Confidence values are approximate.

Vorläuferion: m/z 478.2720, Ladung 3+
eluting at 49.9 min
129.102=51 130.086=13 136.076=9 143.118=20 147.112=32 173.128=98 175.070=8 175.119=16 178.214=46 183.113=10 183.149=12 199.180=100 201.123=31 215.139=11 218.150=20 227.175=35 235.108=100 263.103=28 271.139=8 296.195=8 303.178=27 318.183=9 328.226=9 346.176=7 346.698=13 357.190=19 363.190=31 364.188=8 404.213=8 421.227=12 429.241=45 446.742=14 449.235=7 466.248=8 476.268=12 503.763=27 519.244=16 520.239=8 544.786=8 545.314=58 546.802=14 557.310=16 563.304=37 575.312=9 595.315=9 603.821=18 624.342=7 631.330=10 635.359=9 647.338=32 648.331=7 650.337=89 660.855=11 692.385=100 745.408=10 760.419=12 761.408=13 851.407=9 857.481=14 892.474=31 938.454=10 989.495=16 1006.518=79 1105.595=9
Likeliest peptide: LLTVNK[+114.0429]SSLSEK
Certainty: very high, 99%
Elemental formula: C61H109N17O22 | Calculated mass: 1431.7933 Da | Precursor error: +0.6 ppm | Share of listed intensity explained: 39% | Protein match: Ubiquitin carboxyl-terminal hydrolase 10 (USP10, Q14694) | Residues: 507-518 | Taxon: Homo sapiens | Order not shown by the fragments: S10-E11
Ion assignments:
| m/z | ion |
|---|---|
| 199.180 | a2 |
| 650.337 | y6 |
| 1006.518 | y8 |
| 129.102 | y1-H2O |
| 563.304 | y5 |
| 227.175 | b2 |
| 147.112 | y1 |
| 892.474 | y7 |
| 363.190 | y3 |
| 503.763 | y8++ |
| 603.821 | y10++ |
| 989.495 | y8-NH3 |
| 446.742 | y7++ |
| 130.086 | y1-NH3 |
| 476.268 | y4 |
| 1105.595 | y9 |
| 328.226 | b3 |
| 544.786 | y9-NH3++ |

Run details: Organism: Homo sapiens. Sample details: strain: HEK293T; material: cells; genotype: mysterin wild type overexpression; extract: K-ε-GG ubiquitin remnant peptide enrichment. The proteins had been digested by trypsin. Spectra from Orbitrap Fusion Lumos, fragmentation method HCD.